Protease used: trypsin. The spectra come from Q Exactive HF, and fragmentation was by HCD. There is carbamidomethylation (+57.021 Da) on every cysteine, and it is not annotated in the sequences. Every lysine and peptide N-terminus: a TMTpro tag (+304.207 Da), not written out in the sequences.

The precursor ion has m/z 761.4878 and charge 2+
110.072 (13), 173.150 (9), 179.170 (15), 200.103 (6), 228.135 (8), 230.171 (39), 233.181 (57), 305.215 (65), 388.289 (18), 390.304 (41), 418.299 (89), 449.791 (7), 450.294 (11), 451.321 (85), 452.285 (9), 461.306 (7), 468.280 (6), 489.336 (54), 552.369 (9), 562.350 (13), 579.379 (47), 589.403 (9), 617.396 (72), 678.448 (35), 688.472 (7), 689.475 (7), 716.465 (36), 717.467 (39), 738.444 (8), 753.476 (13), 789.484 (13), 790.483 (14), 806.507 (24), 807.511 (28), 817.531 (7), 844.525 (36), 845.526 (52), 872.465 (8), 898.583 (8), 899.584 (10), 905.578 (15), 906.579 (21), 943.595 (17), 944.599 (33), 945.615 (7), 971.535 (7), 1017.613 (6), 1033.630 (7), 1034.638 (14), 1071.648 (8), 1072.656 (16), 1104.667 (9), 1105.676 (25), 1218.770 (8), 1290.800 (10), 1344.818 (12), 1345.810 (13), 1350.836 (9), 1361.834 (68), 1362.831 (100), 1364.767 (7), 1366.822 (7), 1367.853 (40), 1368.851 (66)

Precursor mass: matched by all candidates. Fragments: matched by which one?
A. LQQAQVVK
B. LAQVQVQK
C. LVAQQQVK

B
b and y ions that find a matching peak: 4 for A, 14 for B and 8 for C.

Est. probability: 99%
Assigned peaks: 305.215 = tag ion, 390.304 = a1, 418.299 = b1, 451.321 = y1, 489.336 = b2, 562.350 = y2-NH3, 579.379 = y2, 589.403 = a3, 617.396 = b3, 678.448 = y3, 688.472 = a4, 716.465 = b4, 789.484 = y4-NH3, 806.507 = y4, 844.525 = b5, 905.578 = y5, 943.595 = b6, 1033.630 = y6, 1071.648 = b7, 1104.667 = y7